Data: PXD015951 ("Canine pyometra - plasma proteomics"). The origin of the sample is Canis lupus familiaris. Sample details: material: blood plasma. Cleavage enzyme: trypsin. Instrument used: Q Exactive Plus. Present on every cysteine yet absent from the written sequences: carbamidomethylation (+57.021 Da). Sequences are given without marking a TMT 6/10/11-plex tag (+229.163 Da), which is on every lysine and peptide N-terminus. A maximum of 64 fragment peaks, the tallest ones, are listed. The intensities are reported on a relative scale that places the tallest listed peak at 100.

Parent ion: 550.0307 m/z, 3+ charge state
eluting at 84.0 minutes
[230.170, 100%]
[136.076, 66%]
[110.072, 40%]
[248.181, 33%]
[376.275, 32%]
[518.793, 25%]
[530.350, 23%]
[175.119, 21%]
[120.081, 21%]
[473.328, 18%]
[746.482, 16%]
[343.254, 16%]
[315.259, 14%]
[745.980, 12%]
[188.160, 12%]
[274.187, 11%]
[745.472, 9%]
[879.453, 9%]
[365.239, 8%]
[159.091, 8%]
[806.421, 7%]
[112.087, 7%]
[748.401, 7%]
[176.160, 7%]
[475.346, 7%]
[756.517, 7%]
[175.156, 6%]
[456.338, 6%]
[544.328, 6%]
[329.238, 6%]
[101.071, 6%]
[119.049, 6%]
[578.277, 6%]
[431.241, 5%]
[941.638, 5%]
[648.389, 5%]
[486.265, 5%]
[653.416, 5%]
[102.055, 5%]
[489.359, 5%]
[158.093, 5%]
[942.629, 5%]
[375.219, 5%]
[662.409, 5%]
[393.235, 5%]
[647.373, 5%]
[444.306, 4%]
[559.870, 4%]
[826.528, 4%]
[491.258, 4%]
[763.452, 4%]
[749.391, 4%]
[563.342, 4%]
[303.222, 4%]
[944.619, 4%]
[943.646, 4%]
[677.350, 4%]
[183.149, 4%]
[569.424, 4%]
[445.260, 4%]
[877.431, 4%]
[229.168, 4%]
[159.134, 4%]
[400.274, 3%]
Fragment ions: tag ion at 230.170, y1 at 376.275, y3 at 530.350, imm. F at 120.081, a3 at 473.328, b1 at 343.254, a1 at 315.259, b4 at 648.389, y8^2 at 653.416, b2 at 444.306, b6^2 at 559.870
Best match: ITGFLKPGK
How sure: 0.95
Chemical formula: C70[13C]12H137N14[15N]3O17 | Theoretical neutral mass: 1647.0692 Da | Matched intensity: 34% | Bonds covered: 5 of 8